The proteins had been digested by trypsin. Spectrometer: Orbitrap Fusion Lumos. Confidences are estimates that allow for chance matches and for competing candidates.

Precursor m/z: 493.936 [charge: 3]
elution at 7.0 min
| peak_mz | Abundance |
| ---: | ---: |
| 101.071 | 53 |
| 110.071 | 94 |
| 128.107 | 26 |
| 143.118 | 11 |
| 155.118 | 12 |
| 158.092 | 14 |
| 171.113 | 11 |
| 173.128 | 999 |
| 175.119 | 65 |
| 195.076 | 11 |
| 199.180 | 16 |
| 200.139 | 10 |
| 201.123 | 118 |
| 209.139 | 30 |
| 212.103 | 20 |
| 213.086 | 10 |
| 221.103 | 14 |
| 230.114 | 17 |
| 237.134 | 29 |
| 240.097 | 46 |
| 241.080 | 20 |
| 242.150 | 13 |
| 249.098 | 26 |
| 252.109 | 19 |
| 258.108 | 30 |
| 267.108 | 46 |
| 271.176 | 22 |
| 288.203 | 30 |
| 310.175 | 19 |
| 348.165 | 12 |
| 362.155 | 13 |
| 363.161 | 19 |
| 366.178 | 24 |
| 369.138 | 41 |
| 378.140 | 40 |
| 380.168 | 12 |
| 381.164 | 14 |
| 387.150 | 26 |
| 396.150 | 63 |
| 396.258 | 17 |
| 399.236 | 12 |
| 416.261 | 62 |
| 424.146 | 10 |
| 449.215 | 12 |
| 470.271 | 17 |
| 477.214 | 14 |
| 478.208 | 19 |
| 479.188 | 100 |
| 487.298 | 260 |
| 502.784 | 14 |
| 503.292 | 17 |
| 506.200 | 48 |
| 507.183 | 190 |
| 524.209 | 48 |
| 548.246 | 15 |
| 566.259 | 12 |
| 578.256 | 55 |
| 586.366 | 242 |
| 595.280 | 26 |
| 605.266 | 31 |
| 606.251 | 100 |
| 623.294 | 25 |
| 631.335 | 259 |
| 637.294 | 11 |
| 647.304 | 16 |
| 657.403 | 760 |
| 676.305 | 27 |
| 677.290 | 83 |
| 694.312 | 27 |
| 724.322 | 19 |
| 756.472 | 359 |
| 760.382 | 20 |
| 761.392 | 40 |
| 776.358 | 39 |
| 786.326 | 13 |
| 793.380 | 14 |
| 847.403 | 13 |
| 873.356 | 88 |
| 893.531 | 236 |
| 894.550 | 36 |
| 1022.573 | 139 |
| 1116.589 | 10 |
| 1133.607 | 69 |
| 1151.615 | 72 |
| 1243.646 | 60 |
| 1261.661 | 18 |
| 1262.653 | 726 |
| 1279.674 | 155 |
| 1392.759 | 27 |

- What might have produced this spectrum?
    SLQEEHVAVAQLR 0.99

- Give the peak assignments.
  {"immonium Q": 101.071, "immonium H": 110.071, "int VA-CO": 143.118, "y1-NH3": 158.092, "int VA": 171.113, "a2": 173.128, "y1": 175.119, "b2": 201.123, "int HV-CO": 209.139, "int QE-CO": 230.114, "int HV": 237.134, "int QE-H2O": 240.097, "int LQ": 242.150, "int EH-H2O": 249.098, "int QE": 258.108, "int EH": 267.108, "y2-NH3": 271.176, "y2": 288.203, "int EHV-H2O": 348.165, "int EHV": 366.178, "int QEE-H2O": 369.138, "int EEH-H2O": 378.140, "int QEE": 387.150, "int EEH": 396.150, "y3-NH3": 399.236, "y3": 416.261, "y4-NH3": 470.271, "y4": 487.298, "y9-H2O^2": 502.784, "int QEEH": 524.209, "y5": 586.366, "y11-H2O^2": 631.335, "y6": 657.403, "b6": 724.322, "y7": 756.472, "y8": 893.531, "y9": 1022.573, "y10-H2O": 1133.607, "y10": 1151.615, "y11-H2O": 1261.661, "y11-NH3": 1262.653, "y11": 1279.674, "y12": 1392.759}

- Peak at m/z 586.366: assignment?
  m/z 586.366 is identified as y5, representing the last 5 residues (VAQLR), charge 1+.

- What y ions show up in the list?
  y1, y2, y3, y4, y5, y6, y7, y8, y9, y10, y11 and y12.

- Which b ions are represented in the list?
  b2 and b6.

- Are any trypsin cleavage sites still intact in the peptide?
  No, none.